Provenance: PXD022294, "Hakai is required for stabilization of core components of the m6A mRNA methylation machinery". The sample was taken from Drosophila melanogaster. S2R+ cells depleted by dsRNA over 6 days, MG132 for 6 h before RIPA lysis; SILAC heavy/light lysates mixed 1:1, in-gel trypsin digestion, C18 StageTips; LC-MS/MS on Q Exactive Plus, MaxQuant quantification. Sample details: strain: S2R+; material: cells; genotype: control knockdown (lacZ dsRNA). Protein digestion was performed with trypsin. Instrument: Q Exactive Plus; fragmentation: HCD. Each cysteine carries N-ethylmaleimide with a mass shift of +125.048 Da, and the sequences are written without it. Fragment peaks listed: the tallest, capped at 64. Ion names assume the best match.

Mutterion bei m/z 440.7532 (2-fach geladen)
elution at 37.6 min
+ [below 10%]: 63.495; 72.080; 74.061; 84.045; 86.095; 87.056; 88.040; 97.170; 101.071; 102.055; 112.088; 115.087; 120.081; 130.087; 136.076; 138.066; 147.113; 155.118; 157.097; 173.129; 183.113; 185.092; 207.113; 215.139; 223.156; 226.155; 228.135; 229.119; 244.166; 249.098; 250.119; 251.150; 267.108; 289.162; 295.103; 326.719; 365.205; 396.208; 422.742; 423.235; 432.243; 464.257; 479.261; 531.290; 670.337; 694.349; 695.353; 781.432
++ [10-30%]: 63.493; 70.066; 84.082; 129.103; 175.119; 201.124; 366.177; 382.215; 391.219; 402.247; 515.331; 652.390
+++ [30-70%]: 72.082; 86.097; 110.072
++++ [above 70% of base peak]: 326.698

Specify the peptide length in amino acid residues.
It contains 7 residues.

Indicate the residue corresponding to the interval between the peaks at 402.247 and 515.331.
Observed 113.084, residue mass 113.084, matched to leucine or isoleucine (L/I).

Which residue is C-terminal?
Arginine (R)

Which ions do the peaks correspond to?
175.119 (y1 +R); 289.162 (y2 +N); 402.247 (y3 +L); 515.331 (y4 +I); 652.390 (y5 +H); 326.698 (y5 2+); 781.432 (y6 +E); 391.219 (y6 2+); 229.119 (b2 +VE); 366.177 (b3 +H); 479.261 (b4 +I); 382.215 (y6-H2O 2+); 201.124 (a2); 432.243 (p-NH3 2+); 223.156 (int(HI-CO)); 228.135 (int(LN)); 249.098 (int(EH-H2O)); 251.150 (int(HI)); 267.108 (int(EH)); 72.082 (V immonium); 84.045 (E-H2O immonium); 86.097 (L/I immonium); 87.056 (N immonium); 102.055 (E immonium); 110.072 (H immonium); 112.088 (R-NH3 immonium)

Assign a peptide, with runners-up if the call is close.
VEHILNR 0.99

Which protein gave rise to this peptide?
HECT-type E3 ubiquitin transferase (HUWE1, X2JF73), residues 1840 to 1846.

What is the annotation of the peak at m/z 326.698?
m/z 326.698 corresponds to y5 2+, i.e. the last 5 residues (HILNR), charge 2+.

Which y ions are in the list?
y1, y2, y3, y4, y5 and y6.